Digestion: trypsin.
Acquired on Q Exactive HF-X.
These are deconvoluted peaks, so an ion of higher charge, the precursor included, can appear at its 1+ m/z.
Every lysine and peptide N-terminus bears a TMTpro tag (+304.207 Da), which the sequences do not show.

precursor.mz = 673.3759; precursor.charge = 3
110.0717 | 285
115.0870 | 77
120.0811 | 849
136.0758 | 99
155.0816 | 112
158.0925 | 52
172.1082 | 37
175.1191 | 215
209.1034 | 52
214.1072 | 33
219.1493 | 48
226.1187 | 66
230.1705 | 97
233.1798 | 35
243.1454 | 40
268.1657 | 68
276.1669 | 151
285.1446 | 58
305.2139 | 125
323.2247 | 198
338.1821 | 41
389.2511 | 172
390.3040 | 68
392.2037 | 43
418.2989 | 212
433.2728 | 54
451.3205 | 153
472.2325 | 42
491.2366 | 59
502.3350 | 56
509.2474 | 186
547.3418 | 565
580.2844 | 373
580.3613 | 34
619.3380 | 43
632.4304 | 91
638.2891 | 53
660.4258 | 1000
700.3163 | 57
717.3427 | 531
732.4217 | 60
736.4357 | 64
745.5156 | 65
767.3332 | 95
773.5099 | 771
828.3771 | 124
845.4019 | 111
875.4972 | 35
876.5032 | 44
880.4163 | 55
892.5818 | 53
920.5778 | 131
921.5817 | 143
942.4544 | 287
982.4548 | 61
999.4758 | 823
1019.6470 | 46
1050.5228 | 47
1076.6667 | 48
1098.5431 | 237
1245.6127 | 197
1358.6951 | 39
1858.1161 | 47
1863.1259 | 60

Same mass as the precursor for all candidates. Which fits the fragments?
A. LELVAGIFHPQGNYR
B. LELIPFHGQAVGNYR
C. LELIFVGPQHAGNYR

Pick C, LELIFVGPQHAGNYR. b and y ion matches: 7 for A, 9 for B and 18 for C.

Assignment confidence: 99%
Fragment annotation: immonium H at 110.0717; immonium F at 120.0811; immonium Y at 136.0758; int(GP) at 155.0816; y1-NH3 at 158.0925; y1 at 175.1191; int(HA) at 209.1034; int(PQ) at 226.1187; tag ion at 305.2139; y2 at 338.1821; a1 at 390.3040; b1 at 418.2989; y4-H2O at 491.2366; y4 at 509.2474; b2 at 547.3418; y5 at 580.2844; a3 at 632.4304; b3 at 660.4258; y6-NH3 at 700.3163; y6 at 717.3427; a4 at 745.5156; b4 at 773.5099; y7-NH3 at 828.3771; y7 at 845.4019; a5 at 892.5818; b5 at 920.5778; b5 M+1 at 921.5817; y8 at 942.4544; y9-NH3 at 982.4548; y9 at 999.4758; b6 at 1019.6470; b7 at 1076.6667; y10 at 1098.5431; y11 at 1245.6127; y12 at 1358.6951